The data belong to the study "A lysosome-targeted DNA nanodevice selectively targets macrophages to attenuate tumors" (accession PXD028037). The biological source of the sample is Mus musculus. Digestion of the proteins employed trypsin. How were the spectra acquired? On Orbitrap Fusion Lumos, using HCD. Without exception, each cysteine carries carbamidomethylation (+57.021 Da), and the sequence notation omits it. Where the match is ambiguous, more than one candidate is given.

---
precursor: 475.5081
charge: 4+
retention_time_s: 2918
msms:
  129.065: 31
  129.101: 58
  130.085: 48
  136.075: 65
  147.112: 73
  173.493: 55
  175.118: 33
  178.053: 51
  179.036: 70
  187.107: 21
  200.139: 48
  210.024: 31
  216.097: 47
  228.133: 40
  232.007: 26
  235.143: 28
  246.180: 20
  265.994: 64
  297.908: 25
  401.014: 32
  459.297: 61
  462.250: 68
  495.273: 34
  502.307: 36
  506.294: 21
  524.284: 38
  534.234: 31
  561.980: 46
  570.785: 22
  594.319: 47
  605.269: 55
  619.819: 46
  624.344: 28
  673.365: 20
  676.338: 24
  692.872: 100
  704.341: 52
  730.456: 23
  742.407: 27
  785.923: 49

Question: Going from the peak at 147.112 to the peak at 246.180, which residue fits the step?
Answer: The interval measures 99.068 and matches valine (V), residue mass 99.068.

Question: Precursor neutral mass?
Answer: The value is 1898.003 Da, the product of (m/z − 1.00728) and 4.

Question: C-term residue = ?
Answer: Lysine (K).

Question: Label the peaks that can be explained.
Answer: 129.101 = y1-H2O; 130.085 = y1-NH3; 136.075 = immonium Y; 147.112 = y1; 187.107 = int SV; 200.139 = int NL-CO; 216.097 = b2; 228.133 = int NL; 246.180 = y2; 462.250 = y11+++; 495.273 = y12+++; 502.307 = y8++; 506.294 = y4; 524.284 = y13+++; 561.980 = y14+++; 624.344 = y10++; 692.872 = y11++; 742.407 = y12++; 785.923 = y13++

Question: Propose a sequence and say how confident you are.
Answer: TNLSVHEDKNRVPYVK (prob. 99%)

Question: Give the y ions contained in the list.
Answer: y1, y2, y4, y8, y10, y11, y12, y13 and y14.

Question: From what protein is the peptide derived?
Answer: Kinesin-1 heavy chain (Kif5b, Q61768), residues 151 to 166.

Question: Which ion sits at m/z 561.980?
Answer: Assignment for m/z 561.980: y14+++, i.e. the last 14 residues (LSVHEDKNRVPYVK), charge 3+.